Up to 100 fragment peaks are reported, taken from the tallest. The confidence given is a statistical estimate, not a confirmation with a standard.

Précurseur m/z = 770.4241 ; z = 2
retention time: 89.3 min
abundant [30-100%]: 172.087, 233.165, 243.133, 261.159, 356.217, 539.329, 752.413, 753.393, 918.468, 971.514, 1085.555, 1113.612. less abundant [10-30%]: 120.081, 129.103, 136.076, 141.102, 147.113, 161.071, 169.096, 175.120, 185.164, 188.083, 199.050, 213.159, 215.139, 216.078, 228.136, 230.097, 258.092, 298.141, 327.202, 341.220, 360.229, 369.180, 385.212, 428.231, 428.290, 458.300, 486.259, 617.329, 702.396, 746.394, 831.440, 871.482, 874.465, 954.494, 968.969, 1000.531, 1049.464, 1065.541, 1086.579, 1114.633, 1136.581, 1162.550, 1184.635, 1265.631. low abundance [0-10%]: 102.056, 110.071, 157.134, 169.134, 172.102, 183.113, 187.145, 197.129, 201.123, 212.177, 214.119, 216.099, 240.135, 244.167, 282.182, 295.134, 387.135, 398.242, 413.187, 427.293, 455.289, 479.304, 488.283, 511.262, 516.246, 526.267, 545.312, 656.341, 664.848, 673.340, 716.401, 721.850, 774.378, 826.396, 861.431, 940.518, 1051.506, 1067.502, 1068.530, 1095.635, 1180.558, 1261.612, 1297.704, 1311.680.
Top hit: LELVNPGTVENLNK (99%)
Formula: C67H114N18O23 | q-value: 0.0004 | Observed mass: 1538.834 Da | Order not fixed by the main ion series: L1-E2, G7-T8, N11-L12
Peak assignments:
102.06: imm. E
129.10: y1-H2O
147.11: y1
215.14: a2
243.13: b2
261.16: y2
327.20: LVN internal
356.22: b3
427.29: a4
455.29: b4
486.26: y9++
488.28: y4
617.33: y5
716.40: y6
874.47: y8
954.49: y9-NH3
971.51: y9
1068.53: y10-NH3
1085.56: y10
1184.64: y11
1297.70: y12

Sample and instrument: The digest was prepared with trypsin. The data were collected using HCD fragmentation.